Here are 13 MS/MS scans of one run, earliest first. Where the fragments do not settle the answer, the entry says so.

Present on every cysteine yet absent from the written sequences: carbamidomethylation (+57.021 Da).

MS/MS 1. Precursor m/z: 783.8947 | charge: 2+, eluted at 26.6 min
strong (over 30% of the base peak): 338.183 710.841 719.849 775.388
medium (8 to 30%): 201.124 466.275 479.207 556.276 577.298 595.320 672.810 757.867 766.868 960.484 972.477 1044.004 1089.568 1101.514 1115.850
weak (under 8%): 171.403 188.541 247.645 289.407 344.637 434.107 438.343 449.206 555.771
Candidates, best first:
1. EVLDKHIDEYRK with a sodium ion in place of a proton (+21.982 Da) (unlocalised) (low)
Explained peaks: y3 (466.275) | b4 (479.207) | y4-H2O (577.298) | y4 (595.320) | b11++ (710.841) | p-NH3++ (775.388) | y7 (960.484) | b8 (972.477) | b9 (1101.514)

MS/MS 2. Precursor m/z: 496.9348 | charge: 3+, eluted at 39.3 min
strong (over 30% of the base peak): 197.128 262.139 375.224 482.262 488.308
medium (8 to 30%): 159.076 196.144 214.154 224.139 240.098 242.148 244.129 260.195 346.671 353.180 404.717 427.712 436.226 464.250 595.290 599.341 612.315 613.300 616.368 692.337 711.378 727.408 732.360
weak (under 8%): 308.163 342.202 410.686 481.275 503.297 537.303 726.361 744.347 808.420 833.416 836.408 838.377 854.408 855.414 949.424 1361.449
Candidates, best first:
1. QLKEMNQQLIDK isolated at M+1 (high)
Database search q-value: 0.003; From protein: Leucine-rich repeat-containing protein DDB_G0290503 isoform X1 (LOC106569441, A0ABM3CUI0)
Explained peaks: a2 (214.154) | b2-H2O (224.139) | b2 (242.148) | y2-H2O (244.129) | y2 (262.139) | int LID (342.202) | y3 (375.224) | b7-H2O++ (427.712) | b4-H2O (481.275) | b4-NH3 (482.262) | y4 (488.308) | y5-NH3 (599.341) | b5-H2O (612.315) | b5-NH3 (613.300) | y5 (616.368) | b6-H2O (726.361) | b7-H2O (854.408) | b7-H2O isotope (855.414)

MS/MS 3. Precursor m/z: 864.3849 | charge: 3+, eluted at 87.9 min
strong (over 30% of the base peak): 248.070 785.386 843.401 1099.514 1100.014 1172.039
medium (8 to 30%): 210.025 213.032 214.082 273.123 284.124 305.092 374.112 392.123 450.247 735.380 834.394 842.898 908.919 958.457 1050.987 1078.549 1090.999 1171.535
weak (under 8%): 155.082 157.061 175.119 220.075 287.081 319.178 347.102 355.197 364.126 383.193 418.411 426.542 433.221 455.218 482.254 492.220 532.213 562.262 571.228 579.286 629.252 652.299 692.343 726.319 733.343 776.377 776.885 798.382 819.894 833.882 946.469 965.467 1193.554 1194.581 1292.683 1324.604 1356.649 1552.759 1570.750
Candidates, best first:
1. SCGSPGEVMN[+0.9840]GRYDLTEGVEFGAR isolated at M+2 (high)
From protein: C4b-binding protein alpha chain-like isoform X1 (LOC106612146, A0ABM3FA09)
Explained peaks: int PG (155.082) | y1 (175.119) | a2 (220.075) | b2 (248.070) | int PGE (284.124) | b3-H2O (287.081) | b3 (305.092) | a4 (364.126) | b4-H2O (374.112) | int PGEV (383.193) | b4 (392.123) | y4-NH3 (433.221) | y4 (450.247) | int N[+0.9840]GRY (492.220) | y5-NH3 (562.262) | y5 (579.286) | y7 (735.380) | y14-H2O++ (776.377) | y14-H2O++ isotope (776.885) | y14++ (785.386) | y15-NH3++ (834.394) | y15++ (842.898) | y15++ isotope (843.401) | y9 (965.467) | y19++ (1050.987) | y10 (1078.549) | y20-NH3++ (1090.999) | y20++ (1099.514) | y20++ isotope (1100.014) | y22++ (1171.535) | y22++ isotope (1172.039) | y12 (1356.649)

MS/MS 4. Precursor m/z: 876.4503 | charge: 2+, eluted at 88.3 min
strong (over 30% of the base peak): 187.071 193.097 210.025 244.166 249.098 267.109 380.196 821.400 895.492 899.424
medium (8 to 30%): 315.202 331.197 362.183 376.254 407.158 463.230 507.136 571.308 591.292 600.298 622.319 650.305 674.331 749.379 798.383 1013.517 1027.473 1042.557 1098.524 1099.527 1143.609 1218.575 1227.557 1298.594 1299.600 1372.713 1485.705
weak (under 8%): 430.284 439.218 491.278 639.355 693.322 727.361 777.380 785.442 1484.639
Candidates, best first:
1. EHITQTFPN[-17.0265]INDLVK (very low)
2. EHITQTFPNIN[-17.0265]DLVK (very low)
Same sequence; the site is what is uncertain.
Explained peaks, taking the likeliest candidate: b2-H2O (249.098) | b2 (267.109) | b3-H2O (362.183) | b3 (380.196) | b4-H2O (463.230) | y5-NH3 (571.308) | b5-H2O (591.292) | b6-NH3 (693.322) | y8 (895.492) | y9 (1042.557) | y10 (1143.609) | y12 (1372.713)

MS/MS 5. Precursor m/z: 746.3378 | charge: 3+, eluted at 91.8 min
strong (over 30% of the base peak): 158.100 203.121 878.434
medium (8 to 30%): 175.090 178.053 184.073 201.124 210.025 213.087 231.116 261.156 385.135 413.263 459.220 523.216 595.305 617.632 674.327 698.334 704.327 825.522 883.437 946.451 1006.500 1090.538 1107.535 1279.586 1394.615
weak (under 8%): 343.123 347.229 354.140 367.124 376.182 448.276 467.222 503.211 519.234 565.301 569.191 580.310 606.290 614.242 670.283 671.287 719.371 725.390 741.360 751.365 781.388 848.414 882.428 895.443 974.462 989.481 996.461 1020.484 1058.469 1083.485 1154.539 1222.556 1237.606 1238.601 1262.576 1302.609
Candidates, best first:
1. MVSGTDNEVFAHYIFM[+15.9949]DNK isolated at M+3 (high)
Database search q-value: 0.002; From protein: Apolipoprotein B-100 (LOC106571178, A0A1S3M854)
Explained peaks: a2 (203.121) | b2 (231.116) | y2 (261.156) | y3 (376.182) | y4-CH4SO (459.220) | int FAHY (519.234) | y4 (523.216) | y5-CH4SO (606.290) | y5 (670.283) | y5 isotope (671.287) | y6-CH4SO (719.371) | y7-CH4SO (882.428) | y7-CH4SO isotope (883.437) | y8 (1083.485) | y9 (1154.539)

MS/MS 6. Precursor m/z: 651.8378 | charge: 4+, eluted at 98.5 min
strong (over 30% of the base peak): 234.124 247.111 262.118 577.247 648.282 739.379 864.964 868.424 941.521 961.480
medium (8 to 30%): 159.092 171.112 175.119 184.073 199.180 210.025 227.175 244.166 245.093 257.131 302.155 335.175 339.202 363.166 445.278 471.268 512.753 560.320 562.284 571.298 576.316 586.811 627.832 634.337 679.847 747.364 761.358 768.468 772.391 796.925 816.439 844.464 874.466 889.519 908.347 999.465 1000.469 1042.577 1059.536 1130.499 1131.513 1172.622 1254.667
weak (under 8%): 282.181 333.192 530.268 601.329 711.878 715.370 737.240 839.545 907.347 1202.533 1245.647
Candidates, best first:
1. KKDGESSDVLLWANVSLIANCQR isolated at M+1 (very high)
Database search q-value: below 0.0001; From protein: LOW QUALITY PROTEIN: complement factor I (cfi, A0ABM3EF61)
Explained peaks: imm(W) (159.092) | y1 (175.119) | b10++ (530.268) | y4 (577.247) | b11++ (586.811) | y5 (648.282) | b12++ (679.847) | b13++ (715.370) | y6 (761.358) | b14++ (772.391) | y7 (874.466) | y8 (961.480) | b10 (1059.536) | b11 (1172.622) | y11 (1245.647)

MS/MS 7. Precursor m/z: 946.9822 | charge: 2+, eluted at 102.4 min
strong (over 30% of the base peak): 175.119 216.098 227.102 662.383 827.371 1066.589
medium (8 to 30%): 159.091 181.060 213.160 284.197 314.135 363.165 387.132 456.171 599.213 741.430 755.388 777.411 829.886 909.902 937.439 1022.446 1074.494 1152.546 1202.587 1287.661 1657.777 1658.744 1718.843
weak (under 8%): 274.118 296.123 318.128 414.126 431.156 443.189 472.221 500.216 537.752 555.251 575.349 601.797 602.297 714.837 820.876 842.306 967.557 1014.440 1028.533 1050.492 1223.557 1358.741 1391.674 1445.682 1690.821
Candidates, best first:
1. VLAVFCDPVEAPVVAER with a sodium ion in place of a proton (+21.982 Da); the site is not settled (low)
Explained peaks: y1 (175.119) | b2 (213.160) | b3 (284.197) | y11++ (602.297) | y7 (741.430) | b7 (827.371) | y10 (1066.589) | b10 (1152.546) | b11 (1223.557) | b16 (1718.843)

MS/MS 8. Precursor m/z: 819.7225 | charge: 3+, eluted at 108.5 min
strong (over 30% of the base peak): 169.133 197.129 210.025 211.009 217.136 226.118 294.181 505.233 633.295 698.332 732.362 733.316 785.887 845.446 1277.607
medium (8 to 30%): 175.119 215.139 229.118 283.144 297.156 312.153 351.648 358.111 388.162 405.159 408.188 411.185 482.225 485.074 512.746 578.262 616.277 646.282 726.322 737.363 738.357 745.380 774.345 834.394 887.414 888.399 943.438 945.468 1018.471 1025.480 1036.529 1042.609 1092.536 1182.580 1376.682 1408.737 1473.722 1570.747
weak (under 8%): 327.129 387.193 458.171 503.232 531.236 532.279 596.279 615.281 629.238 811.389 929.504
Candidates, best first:
1. EIEGACINPPVMN[-17.0265]GFIVQSNER (low)
Explained peaks: y1 (175.119) | a2 (215.139) | int PPV (294.181) | int CIN (388.162) | b4-H2O (411.185) | b5-H2O (482.225) | y4 (505.233) | y5-H2O (615.281) | y5-NH3 (616.277) | y5 (633.295) | y6 (732.362) | y13++ (737.363) | y14++ (785.887) | y15-NH3++ (834.394) | y7 (845.446) | y11 (1277.607) | y12 (1376.682) | y13 (1473.722) | y14 (1570.747)

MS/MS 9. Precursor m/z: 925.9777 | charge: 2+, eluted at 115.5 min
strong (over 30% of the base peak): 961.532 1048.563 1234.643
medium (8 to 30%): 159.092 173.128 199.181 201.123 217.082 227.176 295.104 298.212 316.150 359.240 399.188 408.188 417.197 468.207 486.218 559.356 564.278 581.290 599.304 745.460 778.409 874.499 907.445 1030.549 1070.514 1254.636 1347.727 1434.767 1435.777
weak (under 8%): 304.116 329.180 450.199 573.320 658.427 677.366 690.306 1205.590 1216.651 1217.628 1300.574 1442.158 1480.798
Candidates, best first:
1. SLDTSLWSSESVSLLAR (very high)
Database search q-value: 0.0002; From protein: Alpha-2-macroglobulin (LOC106580937, A0ABM3DLD8)
Explained peaks: imm(W) (159.092) | a2 (173.128) | int LL-CO (199.181) | b2 (201.123) | int DT (217.082) | int LL (227.176) | int LLA (298.212) | int DTS (304.116) | b3 (316.150) | y3 (359.240) | b4-H2O (399.188) | b4 (417.197) | b5-H2O (486.218) | y5 (559.356) | b6-H2O (599.304) | y6 (658.427) | y7 (745.460) | y8 (874.499) | y9 (961.532) | y10-H2O (1030.549) | y10 (1048.563) | y11 (1234.643) | y12 (1347.727) | y13 (1434.767) | y13 isotope (1435.777)

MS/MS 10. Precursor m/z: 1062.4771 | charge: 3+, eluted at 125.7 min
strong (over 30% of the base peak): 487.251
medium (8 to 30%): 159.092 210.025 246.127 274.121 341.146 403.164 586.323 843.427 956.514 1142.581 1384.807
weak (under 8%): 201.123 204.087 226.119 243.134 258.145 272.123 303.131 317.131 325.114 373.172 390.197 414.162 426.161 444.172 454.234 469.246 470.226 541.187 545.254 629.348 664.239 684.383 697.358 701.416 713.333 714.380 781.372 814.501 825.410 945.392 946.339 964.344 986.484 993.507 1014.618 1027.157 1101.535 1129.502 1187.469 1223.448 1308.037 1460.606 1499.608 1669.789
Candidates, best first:
1. DGSTTDSN[+0.9840]GQMQYLLESNTWIEQVPNEK (moderate)
2. DGSTTDSNGQ[+0.9840]MQYLLESNTWIEQVPNEK (very low)
Same sequence; the site is what is uncertain.
From protein: Complement C4 (LOC106573398, A0ABM3EVL7)
Explained peaks, taking the likeliest candidate: imm(W) (159.092) | int LE (243.134) | y2-H2O (258.145) | int SNT (303.131) | int PNE (341.146) | y3-NH3 (373.172) | y3 (390.197) | b5-H2O (444.172) | y4-H2O (469.246) | y4-NH3 (470.226) | y4 (487.251) | y5 (586.323) | b7 (664.239) | y6-NH3 (697.358) | y6 (714.380) | y7-H2O (825.410) | y7 (843.427) | b10-H2O (946.339) | y8 (956.514) | b10 (964.344) | y9 (1142.581) | b12 (1223.448) | b14 (1499.608) | y14-NH3 (1669.789)

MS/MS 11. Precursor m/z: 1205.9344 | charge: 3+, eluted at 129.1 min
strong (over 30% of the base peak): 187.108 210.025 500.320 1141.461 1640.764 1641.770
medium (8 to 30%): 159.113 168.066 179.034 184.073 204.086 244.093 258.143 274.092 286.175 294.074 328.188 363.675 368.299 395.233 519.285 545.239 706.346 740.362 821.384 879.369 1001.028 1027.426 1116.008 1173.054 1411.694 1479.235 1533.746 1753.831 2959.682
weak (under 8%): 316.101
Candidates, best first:
1. SVVLDQANNFQAMTQLVIPEWDHFVDDPKQK isolated at M+3 (low)
Explained peaks: a2 (159.113) | b2 (187.108) | y2-NH3 (258.143) | b3 (286.175) | int VLD (328.188) | y4 (500.320) | y13 (1640.764) | y13 isotope (1641.770) | y14 (1753.831)

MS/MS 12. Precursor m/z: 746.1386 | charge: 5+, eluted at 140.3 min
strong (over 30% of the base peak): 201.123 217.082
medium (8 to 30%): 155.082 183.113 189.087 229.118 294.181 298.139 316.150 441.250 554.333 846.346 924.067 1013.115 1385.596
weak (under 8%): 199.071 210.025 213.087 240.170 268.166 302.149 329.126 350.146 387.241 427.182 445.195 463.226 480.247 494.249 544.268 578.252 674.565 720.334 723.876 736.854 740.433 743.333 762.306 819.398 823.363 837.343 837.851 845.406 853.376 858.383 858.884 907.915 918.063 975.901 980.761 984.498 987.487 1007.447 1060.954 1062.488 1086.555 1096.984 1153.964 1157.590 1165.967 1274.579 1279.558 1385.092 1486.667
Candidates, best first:
1. DISEVFPGIPDHLDAAVVCPAPDCEEDSVIFFK with a calcium ion in place of two protons (+37.947 Da); the site is not settled (high)
From protein: Hemopexin (hpxa, A0A1S3PQV6)
Explained peaks: int PG (155.082) | int SE-CO (189.087) | int SE-H2O (199.071) | a2 (201.123) | int PD (213.087) | int SE (217.082) | b2 (229.118) | int PGI (268.166) | y2 (294.181) | b3-H2O (298.139) | int FPG (302.149) | b3 (316.150) | int CPA (329.126) | int PDH (350.146) | b4-H2O (427.182) | y3 (441.250) | b4 (445.195) | int PGIPD (480.247) | y4 (554.333) | int PDHLD (578.252) | y6 (740.433) | y12++ (762.306) | y14-H2O++ (837.343) | y14-H2O++ isotope (837.851) | b8 (845.406) | y14++ (846.346) | y16++ (975.901) | y8 (984.498) | y18++ (1060.954) | y24++ (1385.092) | y24++ isotope (1385.596)

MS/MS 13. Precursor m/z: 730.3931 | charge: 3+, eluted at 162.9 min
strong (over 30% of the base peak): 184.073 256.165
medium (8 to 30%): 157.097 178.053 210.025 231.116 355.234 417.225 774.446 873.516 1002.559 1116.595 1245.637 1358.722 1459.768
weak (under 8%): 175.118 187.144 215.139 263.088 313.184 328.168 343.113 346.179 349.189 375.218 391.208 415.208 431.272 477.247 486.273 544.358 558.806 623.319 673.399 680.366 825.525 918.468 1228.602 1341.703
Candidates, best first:
1. [+43.0058]-IVVMMITLENEVTELQKR (high)
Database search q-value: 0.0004; From protein: Leucine-rich repeat-containing protein DDB_G0290503 isoform X1 (LOC106569441, A0ABM3CUI0)
Explained peaks: b1 (157.097) | y1 (175.118) | int IT-CO (187.144) | int IT (215.139) | int VM (231.116) | b2 (256.165) | int MM (263.088) | int MIT-H2O (328.168) | int MIT (346.179) | b3 (355.234) | y3 (431.272) | b4 (486.273) | y4 (544.358) | y9++ (558.806) | y10++ (623.319) | y5 (673.399) | y6 (774.446) | y7 (873.516) | y8 (1002.559) | y9 (1116.595) | y10-NH3 (1228.602) | y10 (1245.637) | y11-NH3 (1341.703) | y11 (1358.722) | y12 (1459.768)

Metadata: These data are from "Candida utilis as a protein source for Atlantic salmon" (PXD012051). The origin of the sample is Salmo salar. The sample: material: blood plasma. Protein cleavage by trypsin. Measured on Q Exactive.